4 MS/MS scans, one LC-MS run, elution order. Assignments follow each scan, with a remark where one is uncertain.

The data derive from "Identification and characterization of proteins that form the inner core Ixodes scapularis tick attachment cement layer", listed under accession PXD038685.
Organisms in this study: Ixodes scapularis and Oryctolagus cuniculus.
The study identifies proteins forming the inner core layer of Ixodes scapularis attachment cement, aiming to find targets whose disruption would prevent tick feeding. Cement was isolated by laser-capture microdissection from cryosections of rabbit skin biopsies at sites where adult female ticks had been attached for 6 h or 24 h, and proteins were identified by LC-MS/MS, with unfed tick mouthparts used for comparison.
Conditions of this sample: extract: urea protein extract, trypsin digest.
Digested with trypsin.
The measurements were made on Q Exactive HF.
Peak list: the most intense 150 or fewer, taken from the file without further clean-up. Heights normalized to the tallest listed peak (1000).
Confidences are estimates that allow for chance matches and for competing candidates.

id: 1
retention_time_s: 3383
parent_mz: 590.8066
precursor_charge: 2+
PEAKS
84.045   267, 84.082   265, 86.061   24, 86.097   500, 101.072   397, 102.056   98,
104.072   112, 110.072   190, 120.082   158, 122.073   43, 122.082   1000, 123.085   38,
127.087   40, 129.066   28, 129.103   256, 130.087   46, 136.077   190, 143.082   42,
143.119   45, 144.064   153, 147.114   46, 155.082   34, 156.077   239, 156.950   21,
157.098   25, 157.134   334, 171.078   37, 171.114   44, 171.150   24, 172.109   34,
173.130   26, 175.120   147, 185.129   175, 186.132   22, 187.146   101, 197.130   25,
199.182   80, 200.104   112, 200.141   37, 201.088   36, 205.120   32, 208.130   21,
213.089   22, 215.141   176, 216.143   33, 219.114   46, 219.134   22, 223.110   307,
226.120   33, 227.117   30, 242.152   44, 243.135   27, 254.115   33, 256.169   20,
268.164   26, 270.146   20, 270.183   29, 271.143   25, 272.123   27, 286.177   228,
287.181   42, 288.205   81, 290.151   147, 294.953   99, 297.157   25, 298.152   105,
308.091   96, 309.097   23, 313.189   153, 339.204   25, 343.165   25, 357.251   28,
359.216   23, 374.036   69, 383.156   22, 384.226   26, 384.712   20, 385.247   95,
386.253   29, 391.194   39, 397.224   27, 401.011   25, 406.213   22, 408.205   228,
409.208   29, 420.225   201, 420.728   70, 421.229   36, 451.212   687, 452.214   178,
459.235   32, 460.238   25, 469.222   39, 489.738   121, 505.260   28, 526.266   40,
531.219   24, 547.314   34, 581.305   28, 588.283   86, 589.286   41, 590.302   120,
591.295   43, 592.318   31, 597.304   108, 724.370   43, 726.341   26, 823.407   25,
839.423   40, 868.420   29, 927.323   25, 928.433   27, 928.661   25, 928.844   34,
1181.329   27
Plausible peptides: {"ALQAAEAEVAAH": "99%"}
Mass error: +8.7 ppm
Organism: Ixodes scapularis
Measured neutral mass: 1179.599 Da
Order not fixed by the main ion series: A1-L2
Interpreted peaks: y1 at 156.08; y2 at 227.12; y3 at 298.15; y4 at 397.22; y5 at 526.27; y6 at 597.30; y7 at 726.34; y9 at 868.42; b2 at 185.13; b3 at 313.19; b4 at 384.23; y6-H2O^2+ at 290.15; y10-H2O^2+ at 489.74; a2 at 157.13; int VAA at 242.15; int AAE-H2O at 254.12; int QAA at 271.14; int AAE at 272.12; int AAEA at 343.17; immonium E-H2O at 84.05; immonium L/I at 86.10; immonium Q at 101.07; immonium E at 102.06; immonium H at 110.07; b2 M+1 at 186.13

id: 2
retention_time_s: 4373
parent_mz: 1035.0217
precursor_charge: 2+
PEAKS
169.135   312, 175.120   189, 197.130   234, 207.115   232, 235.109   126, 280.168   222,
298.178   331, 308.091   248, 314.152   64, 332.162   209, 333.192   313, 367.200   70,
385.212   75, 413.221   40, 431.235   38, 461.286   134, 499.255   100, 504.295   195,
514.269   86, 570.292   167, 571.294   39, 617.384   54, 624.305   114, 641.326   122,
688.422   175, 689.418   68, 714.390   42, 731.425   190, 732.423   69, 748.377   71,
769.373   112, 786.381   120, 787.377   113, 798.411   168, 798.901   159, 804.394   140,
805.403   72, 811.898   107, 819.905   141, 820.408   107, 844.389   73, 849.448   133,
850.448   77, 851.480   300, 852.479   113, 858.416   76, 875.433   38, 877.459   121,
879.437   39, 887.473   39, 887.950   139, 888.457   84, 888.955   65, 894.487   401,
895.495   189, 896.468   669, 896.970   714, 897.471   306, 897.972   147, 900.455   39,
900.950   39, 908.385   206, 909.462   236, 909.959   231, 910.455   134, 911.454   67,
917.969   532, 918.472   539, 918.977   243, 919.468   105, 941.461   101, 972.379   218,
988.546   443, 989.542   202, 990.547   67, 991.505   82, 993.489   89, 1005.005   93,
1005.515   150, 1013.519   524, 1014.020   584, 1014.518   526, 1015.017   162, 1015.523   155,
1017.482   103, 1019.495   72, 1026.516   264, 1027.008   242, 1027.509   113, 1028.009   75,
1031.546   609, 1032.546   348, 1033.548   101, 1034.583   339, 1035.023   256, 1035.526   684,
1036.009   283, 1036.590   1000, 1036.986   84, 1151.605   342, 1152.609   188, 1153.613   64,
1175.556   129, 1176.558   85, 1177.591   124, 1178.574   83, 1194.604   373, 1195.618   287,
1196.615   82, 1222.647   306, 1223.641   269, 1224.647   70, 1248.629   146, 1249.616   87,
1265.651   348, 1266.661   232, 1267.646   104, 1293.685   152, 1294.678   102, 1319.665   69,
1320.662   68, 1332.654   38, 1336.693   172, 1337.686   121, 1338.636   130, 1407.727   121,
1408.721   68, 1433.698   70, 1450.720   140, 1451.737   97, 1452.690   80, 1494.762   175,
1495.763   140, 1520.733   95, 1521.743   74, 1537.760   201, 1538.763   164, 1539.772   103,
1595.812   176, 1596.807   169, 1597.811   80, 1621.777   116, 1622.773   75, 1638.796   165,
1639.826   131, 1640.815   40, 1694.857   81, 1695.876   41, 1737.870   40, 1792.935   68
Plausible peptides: {"SFPVTSNAAYHYNIK(carb)GTR": "90%"}
Mass error: +7.8 ppm
Organism: Ixodes scapularis
Measured neutral mass: 2068.029 Da
Order not fixed by the main ion series: G16-T17
Interpreted peaks: y1 at 175.12; y3 at 333.19; y4 at 504.30; y5 at 617.38; y6 at 731.43; y7 at 894.49; y8 at 1031.55; y9 at 1194.60; y10 at 1265.65; y11 at 1336.69; y12 at 1450.72; y13 at 1537.76; y13^2+ at 769.37; y14 at 1638.80; y14^2+ at 819.91; y15 at 1737.87; y16^2+ at 917.97; y17^2+ at 991.51; b2 at 235.11; b3 at 332.16; b4 at 431.24; b8 at 804.39; b9 at 875.43; b11 at 1175.56; b12 at 1338.64; b13 at 1452.69; y6-NH3 at 714.39; y7-NH3 at 877.46; y8-H2O at 1013.52; y9-NH3 at 1177.59; y10-NH3 at 1248.63; y11-NH3 at 1319.67; y12-NH3 at 1433.70; y13-NH3 at 1520.73; y14-NH3 at 1621.78; y16-NH3^2+ at 909.46; b3-H2O at 314.15; b4-H2O at 413.22; b5-H2O at 514.27; b8-H2O at 786.38; b9-NH3 at 858.42; a2 at 207.12; precursor-NH3^2+ at 1026.52; precursor^2+ at 1035.02; int PV-CO at 169.14; int PV at 197.13; int PVT-H2O at 280.17; int PVT at 298.18; int PVTS at 385.21; int PVTSN at 499.26; int PVTSNA at 570.29; int PVTSNA M+1 at 571.29; y6 M+1 at 732.42; b8-H2O M+1 at 787.38; b8 M+1 at 805.40; y14^2+ M+1 at 820.41; y7 M+1 at 895.50; y16-NH3^2+ M+1 at 909.96; y16-NH3^2+ M+2 at 910.46; y16^2+ M+1 at 918.47; y16^2+ M+2 at 918.98; y8-H2O M+1 at 1014.52; y8-H2O M+2 at 1015.52; y8 M+1 at 1032.55; y8 M+2 at 1033.55; b11 M+1 at 1176.56; y10 M+1 at 1266.66; y11-NH3 M+1 at 1320.66; y11 M+1 at 1337.69; y13-NH3 M+1 at 1521.74; y13 M+1 at 1538.76; y13 M+2 at 1539.77; y14-NH3 M+1 at 1622.77

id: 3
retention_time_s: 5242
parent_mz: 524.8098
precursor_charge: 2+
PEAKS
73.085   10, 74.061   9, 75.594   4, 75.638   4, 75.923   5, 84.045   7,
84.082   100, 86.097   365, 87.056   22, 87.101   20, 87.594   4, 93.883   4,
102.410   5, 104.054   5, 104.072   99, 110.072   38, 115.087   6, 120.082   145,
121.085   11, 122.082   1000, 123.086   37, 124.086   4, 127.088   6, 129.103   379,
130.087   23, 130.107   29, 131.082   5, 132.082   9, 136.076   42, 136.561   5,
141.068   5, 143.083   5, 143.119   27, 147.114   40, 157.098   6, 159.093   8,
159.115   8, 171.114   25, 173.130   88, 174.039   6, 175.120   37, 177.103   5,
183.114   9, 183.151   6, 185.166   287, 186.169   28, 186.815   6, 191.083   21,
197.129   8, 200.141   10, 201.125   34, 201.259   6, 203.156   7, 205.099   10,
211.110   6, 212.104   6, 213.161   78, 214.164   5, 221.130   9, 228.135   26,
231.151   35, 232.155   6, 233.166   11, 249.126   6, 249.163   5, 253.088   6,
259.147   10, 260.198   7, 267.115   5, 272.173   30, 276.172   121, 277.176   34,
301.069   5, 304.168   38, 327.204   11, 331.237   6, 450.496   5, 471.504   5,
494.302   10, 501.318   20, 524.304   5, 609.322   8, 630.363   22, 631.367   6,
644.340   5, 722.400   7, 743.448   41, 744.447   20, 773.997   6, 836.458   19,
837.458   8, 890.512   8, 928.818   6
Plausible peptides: {"VLNLDYALK": "60%", "something else": "40%"}
Measured neutral mass: 1047.605 Da
Interpreted peaks: y1 at 147.11; y2 at 260.20; y3 at 331.24; y4 at 494.30; y5 at 609.32; y7 at 836.46; b2 at 213.16; b3 at 327.20; y1-H2O at 129.10; y1-NH3 at 130.09; a2 at 185.17; immonium K-NH3 at 84.08; immonium L/I at 86.10; immonium N at 87.06; immonium Y at 136.08; immonium L/I M+1 at 87.10; y1-H2O M+1 at 130.11; a2 M+1 at 186.17; b2 M+1 at 214.16; y7 M+1 at 837.46

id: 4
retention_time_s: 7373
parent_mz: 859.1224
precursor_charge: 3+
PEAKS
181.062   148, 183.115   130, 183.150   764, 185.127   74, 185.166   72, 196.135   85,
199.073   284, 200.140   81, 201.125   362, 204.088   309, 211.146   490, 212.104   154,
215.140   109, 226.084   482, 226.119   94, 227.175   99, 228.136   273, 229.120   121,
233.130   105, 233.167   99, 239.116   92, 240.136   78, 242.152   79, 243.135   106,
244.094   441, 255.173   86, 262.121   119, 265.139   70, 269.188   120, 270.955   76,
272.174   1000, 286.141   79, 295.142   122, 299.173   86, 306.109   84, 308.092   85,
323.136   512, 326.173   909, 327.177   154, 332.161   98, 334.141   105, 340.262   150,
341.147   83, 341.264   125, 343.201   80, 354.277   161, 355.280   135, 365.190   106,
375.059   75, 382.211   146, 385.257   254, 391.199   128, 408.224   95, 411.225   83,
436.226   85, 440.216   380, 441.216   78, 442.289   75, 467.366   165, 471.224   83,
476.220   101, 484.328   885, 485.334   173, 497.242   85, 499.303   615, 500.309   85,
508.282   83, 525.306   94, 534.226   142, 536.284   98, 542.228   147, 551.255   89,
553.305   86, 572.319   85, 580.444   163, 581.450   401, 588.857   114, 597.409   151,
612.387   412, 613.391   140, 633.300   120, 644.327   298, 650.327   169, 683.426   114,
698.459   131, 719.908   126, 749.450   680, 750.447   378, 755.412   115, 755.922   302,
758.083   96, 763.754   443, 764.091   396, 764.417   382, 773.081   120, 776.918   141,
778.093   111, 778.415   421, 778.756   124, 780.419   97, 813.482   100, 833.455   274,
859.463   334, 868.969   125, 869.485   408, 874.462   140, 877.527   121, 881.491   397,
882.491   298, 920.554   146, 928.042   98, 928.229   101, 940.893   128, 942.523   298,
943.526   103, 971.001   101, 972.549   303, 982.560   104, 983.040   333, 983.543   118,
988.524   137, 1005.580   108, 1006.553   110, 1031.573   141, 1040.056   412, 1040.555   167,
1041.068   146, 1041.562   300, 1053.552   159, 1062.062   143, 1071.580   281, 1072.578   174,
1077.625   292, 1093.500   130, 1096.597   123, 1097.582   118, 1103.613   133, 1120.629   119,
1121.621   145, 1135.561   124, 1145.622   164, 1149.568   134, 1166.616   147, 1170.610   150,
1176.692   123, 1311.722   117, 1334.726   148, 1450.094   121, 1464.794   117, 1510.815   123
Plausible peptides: not identified
Measured neutral mass: 2574.345 Da